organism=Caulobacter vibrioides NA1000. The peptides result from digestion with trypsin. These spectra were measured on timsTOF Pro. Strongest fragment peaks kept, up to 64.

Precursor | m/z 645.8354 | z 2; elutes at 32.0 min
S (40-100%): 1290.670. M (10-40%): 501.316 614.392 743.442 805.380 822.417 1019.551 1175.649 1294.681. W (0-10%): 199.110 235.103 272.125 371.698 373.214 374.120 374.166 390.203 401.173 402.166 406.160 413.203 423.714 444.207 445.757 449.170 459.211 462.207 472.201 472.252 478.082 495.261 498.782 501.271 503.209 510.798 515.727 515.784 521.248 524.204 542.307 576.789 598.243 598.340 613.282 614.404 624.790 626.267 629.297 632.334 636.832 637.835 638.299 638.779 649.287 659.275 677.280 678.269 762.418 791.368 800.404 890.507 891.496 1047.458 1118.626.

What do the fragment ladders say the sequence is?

In neutral form, the 2+ precursor at m/z 645.8354 has a mass of 1289.656 Da.

The y-ion series, read from the C-terminus, with a start of 19.018 (water plus a proton):
y ion 501.316: +482.298 = an unassigned stretch
y ion 614.404: +113.088 = L/I
y ion 743.442: +129.038 = E
y ion 890.507: +147.065 = F
y ion 1019.551: +129.044 = E
y ion 1118.626: +99.075 = V
y ion 1175.649: +57.023 = G
Delta mass, final y ion to intact peptide (MH+): 115.01 = D

b series (read from the N-terminus; start 1.007, a proton):
b ion 272.125: +271.118 = a gap that may be D + R (this step gives no order)
b ion 401.173: +129.048 = E
b ion 677.280: +276.107 = a gap that may be E + F (this step gives no order)

What the steps support is DGVEFEL<482.298>; they leave the rest open. Leu and Ile weigh the same, so both are written L.

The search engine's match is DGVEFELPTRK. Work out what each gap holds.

482.298: PTRK, 482.297 by calculation
The peptide's calculated mass is 1289.662 Da.

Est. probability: 99%
Ions assigned: y4 501.316, y5 +L 614.404, y6 +E 743.442, y7 +F 890.507, y7²⁺ 445.757, y8 +E 1019.551, y9 +V 1118.626, y10 +G 1175.649, b3 +DGV 272.125, b4 +E 401.173, b6 +FE 677.280, y8-H2O²⁺ 501.271, b6-H2O 659.275, a6 649.287, prec-H2O²⁺ 636.832, prec 1290.670, FEL internal 390.203, EFE internal 406.160